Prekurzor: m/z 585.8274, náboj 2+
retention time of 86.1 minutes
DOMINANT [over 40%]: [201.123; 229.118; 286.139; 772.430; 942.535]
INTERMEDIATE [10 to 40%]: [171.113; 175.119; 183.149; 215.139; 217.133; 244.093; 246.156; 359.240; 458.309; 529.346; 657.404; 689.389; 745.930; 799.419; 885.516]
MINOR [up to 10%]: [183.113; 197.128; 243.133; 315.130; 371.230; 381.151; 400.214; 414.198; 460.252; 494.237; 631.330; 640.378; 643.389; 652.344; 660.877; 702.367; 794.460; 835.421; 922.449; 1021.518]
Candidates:
1. DLGIDQAVLAR, secure
Formula: C50H87N15O17
Calculated mass: 1169.6404 Da
Mass error: -0.2 ppm
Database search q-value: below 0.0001
From protein: PpiC domain-containing protein (SPO2145, Q5LRI3)
Location: 78-88
Species: Ruegeria pomeroyi
Measured neutral mass: 1169.640 Da
Ion assignments:
- 171.113: internal-LG
- 175.119: y1+
- 201.123: a2+
- 229.118: b2+
- 244.093: internal-DQ
- 246.156: y2+
- 286.139: b3+
- 315.130: internal-DQA
- 359.240: y3+
- 414.198: internal-GIDQ
- 458.309: y4+
- 529.346: y5+
- 640.378: y6-NH3+
- 657.404: y6+
- 772.430: y7+
- 885.516: y8+
- 942.535: y9+

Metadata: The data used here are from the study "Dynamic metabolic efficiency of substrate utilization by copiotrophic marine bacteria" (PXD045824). The study's record names Alteromonas macleodii and Ruegeria pomeroyi DSS-3. Sample conditions: strain: DSS-3; material: cells; medium: glucose + acetate. Peptides were produced with trypsin as the protease. These spectra were measured on Orbitrap Fusion.